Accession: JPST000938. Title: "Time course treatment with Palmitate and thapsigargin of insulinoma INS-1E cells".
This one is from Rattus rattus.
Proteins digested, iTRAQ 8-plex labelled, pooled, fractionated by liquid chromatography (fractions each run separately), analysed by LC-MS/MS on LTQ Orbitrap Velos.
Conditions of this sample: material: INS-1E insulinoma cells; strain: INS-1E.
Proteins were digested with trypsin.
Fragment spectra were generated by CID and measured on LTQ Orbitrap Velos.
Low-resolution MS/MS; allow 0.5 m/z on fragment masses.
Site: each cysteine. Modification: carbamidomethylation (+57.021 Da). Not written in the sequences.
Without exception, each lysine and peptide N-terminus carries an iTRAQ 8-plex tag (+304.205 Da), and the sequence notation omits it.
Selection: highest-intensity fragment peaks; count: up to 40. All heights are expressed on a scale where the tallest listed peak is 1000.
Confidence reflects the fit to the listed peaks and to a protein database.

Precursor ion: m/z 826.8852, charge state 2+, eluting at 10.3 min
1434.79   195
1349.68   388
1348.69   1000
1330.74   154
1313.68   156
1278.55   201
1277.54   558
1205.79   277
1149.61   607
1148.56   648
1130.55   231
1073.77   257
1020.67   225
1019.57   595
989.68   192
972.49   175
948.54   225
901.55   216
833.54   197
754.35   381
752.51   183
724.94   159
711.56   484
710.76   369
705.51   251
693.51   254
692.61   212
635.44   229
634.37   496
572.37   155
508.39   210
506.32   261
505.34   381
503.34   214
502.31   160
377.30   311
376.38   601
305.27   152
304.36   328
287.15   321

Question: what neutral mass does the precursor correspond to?
1651.756 Da, i.e. (m/z − 1.00728) × 2.

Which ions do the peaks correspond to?
1148.56 = y10; 376.38 = b1; 1019.57 = y9; 1277.54 = y11; 634.37 = b3; 505.34 = b2; 1205.79 = b8; 1073.77 = b7-17; 705.51 = b4; 1130.55 = y10-18; 635.44 = b3 iso1; 948.54 = y8; 1020.67 = y9 iso1; 1278.55 = y11 iso1; 833.54 = b5; 989.68 = b6; 724.94 = b10^2+

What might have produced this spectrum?
AEEAQRTDNEGE
How sure: confident, 99%

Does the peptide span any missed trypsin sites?
The sequence shows 1: after R6.

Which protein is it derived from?
High mobility group nucleosome-binding domain-containing protein 3 (Hmgn3, A0ABK0LI31, Rattus norvegicus), residues 140 to 151.